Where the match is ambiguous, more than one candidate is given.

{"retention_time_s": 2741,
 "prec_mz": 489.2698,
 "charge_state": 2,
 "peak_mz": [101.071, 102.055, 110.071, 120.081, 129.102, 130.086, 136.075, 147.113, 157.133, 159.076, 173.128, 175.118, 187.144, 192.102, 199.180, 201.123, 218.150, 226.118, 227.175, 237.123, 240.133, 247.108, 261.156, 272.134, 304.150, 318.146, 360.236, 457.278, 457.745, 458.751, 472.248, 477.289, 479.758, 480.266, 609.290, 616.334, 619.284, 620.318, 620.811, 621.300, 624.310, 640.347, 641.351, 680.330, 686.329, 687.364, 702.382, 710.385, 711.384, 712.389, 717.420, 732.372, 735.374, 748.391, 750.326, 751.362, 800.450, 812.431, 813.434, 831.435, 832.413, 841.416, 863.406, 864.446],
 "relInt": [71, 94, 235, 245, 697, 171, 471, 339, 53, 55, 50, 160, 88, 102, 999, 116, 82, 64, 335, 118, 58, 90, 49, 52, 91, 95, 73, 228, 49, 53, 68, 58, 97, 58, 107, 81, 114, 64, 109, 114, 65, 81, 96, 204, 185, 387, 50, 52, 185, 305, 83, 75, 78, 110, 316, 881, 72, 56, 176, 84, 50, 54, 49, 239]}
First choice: ILAASM[Oxidation]VEK
Match confidence: secure
Close rivals: none close
Theoretical neutral mass: 976.5263 Da; Precursor error: -1.3 ppm; Share of listed intensity explained: 47%; Order not fixed by the main ion series: S5-V7
Peak assignments:
147.113  y1
609.290  y5
680.330  y6
751.362  y7
864.446  y8
227.175  b2
702.382  b7
831.435  b8
129.102  y1-H2O
130.086  y1-NH3
616.334  y6-CH4SO
687.364  y7-CH4SO
800.450  y8-CH4SO
199.180  a2
480.266  precursor-H2O++
102.055  immonium E

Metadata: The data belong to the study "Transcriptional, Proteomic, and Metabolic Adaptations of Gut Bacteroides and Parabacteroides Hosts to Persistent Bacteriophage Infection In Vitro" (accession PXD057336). The protein sample was treated with trypsin for digestion. Mass spectrometer: Orbitrap Exploris 480. Fragmentation method: HCD.